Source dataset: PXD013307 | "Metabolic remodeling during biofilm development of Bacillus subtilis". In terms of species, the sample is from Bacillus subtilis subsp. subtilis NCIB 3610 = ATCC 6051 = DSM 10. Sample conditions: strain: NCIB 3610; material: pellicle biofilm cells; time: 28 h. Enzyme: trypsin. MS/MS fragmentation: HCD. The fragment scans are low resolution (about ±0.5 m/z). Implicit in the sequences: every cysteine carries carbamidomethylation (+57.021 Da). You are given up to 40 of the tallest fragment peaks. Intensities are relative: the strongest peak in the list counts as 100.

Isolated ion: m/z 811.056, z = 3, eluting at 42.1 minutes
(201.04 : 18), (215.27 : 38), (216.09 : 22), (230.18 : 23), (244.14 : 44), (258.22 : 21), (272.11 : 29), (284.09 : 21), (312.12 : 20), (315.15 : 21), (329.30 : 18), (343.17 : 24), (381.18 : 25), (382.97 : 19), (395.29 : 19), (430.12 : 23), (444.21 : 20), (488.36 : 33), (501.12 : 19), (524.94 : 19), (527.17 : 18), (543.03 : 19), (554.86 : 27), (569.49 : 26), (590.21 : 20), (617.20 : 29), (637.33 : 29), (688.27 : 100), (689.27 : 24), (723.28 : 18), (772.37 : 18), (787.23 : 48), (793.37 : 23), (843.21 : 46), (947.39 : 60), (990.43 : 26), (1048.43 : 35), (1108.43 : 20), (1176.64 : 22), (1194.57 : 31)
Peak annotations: 488.36 y_4; 617.20 y_5; 688.27 y_6; 787.23 y_7; 947.39 y_8; 1048.43 y_9; 524.94 y_9(2+); 430.12 b_4; 501.12 b_5; 772.37 b_8; 843.21 b_9; 343.17 y_3-NH3; 637.33 y_11-H2O(2+); 284.09 b_3-NH3; 689.27 y_6 13C
Leading candidate: ATQEAAAEALLADQTCVAEQNAR
P(correct): 0.99
Elemental formula: C98H163N31O39S
Intensity explained: 47%
Backbone bonds with an ion: 10 of 22
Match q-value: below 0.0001
Protein match: L-glutamine--4-(methylsulfanyl)-2-oxobutanoate aminotransferase (mtnE, O31665)
Location: 276-298
Organism: Bacillus subtilis
Observed mass: 2430.146 Da